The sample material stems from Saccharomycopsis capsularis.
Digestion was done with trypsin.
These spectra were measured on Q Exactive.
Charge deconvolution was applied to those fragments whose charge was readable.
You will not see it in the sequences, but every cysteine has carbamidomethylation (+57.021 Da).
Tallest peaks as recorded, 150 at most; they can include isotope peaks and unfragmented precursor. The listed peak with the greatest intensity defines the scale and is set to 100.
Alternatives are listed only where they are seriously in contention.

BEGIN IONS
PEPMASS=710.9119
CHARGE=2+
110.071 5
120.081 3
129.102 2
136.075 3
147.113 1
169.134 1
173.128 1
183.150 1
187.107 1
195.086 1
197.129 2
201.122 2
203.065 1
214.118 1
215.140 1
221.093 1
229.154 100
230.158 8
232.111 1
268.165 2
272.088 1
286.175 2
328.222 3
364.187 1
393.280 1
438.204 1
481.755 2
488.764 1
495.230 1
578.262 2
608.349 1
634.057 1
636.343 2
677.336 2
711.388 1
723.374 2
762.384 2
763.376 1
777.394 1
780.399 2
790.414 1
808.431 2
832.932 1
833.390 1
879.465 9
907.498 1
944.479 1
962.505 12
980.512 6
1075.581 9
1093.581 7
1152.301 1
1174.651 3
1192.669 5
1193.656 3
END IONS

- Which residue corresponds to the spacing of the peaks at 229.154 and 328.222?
  With a residue mass of 99.068, valine (V) matches the gap of 99.068.

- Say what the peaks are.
  y2 +PL at 229.154 | y3 +V at 328.222 | b2 +VS at 187.107 | b3 +V at 286.175 | b7 at 636.343 | b8 +S at 723.374 | b9 +G at 780.399 | b10 +V at 879.465 | b11 +T at 980.512 | b13 +IV at 1192.669 | b3-H2O at 268.165 | b9-H2O at 762.384 | b11-H2O at 962.505 | b11-H2O^2+ at 481.755 | b12-H2O at 1075.581 | b13-H2O at 1174.651 | a7 at 608.349 | internal VP-CO at 169.134 | internal VT-CO at 173.128 | internal GH at 195.086 | internal VP at 197.129 | internal VT at 201.122 | internal VGG at 214.118 | internal TI at 215.140 | imm H at 110.071 | y2 iso1 at 230.158

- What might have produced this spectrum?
  VSVVGGHSGVTIVPL
Match probability: 99%

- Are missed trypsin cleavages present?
  Count: 0.

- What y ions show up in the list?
  y2 and y3.

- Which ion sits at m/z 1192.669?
  m/z 1192.669 is assigned as b13, that is, the first 13 residues (VSVVGGHSGVTIV), charge 1+.